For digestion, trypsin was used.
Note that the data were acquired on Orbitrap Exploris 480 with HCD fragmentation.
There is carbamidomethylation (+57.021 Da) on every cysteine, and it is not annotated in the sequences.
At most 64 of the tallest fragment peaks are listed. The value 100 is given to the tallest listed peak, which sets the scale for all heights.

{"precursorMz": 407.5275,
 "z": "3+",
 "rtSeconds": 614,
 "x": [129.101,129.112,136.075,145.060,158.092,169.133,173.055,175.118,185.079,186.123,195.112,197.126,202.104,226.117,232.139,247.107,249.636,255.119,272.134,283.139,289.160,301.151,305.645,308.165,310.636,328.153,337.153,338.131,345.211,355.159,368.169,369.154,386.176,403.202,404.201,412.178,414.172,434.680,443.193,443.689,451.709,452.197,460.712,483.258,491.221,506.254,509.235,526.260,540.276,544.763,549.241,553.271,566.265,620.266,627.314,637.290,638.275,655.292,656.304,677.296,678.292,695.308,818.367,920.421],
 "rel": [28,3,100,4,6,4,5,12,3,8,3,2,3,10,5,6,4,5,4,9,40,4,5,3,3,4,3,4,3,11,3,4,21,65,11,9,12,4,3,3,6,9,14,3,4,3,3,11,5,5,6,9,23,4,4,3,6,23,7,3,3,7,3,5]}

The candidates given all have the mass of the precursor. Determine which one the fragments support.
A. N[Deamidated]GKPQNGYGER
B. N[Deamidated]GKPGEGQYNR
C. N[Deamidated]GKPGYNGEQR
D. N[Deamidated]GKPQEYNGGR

D, namely N[Deamidated]GKPQEYNGGR.

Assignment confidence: secure
Fragment matches:
ion	m/z
imm Y	136.08
y4+	403.20
y3+	289.16
y5+	566.27
y4-NH3+	386.18
y8++	460.71
y1+	175.12
b5+	526.26
int. PQE	355.16
int. PQ	226.12
y8-NH3++	452.20
b3-H2O+	283.14
y10++	553.27
int. GK	186.12
y6+	695.31
b6-NH3+	638.28
y1-NH3+	158.09
y5-NH3+	549.24
y8-H2O++	451.71
y10-NH3++	544.76
b5-NH3++	255.12
b2+	173.06
y8+	920.42
y2+	232.14
b6++	328.15
a2+	145.06
b3+	301.15
y3-NH3+	272.13
b5-NH3+	509.24
b7+	818.37
imm R	129.11
b6-H2O+	637.29
y6-H2O+	677.30
y4++	202.10